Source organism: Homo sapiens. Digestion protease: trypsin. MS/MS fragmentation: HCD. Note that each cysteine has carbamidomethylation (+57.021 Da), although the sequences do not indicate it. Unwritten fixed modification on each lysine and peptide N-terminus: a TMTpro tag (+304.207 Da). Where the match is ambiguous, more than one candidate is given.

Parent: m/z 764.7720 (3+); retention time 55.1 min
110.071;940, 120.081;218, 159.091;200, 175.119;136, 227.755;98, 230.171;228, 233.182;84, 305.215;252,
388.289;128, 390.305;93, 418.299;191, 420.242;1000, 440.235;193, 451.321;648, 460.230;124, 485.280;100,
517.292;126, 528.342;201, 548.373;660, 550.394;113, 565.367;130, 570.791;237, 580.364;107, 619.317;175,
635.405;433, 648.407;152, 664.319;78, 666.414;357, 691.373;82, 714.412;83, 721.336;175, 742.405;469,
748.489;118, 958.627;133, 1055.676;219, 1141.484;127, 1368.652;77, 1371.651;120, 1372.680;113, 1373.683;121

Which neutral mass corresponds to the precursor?
Taking the proton mass 1.00728 off the m/z and then multiplying by 3 gives 2291.294 Da.

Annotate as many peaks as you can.
- 451.321: y1
- 548.373: y2
- 635.405: y3
- 748.489: y4
- 958.627: y6
- 1055.676: y7
- 528.342: y7^2
- 420.242: b1
- 517.292: b2
- 742.405: b4
- 440.235: b5^2
- 570.791: b8^2
- 619.317: b9^2
- 714.412: a4
- 460.230: int. PPQH
- 664.319: int. PPQHFG
- 110.071: immonium H
- 120.081: immonium F
- 305.215: tag ion

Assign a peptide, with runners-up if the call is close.
DPPQHFGGPPPLISPK (near certain, 99%)

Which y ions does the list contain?
y1, y2, y3, y4, y6 and y7.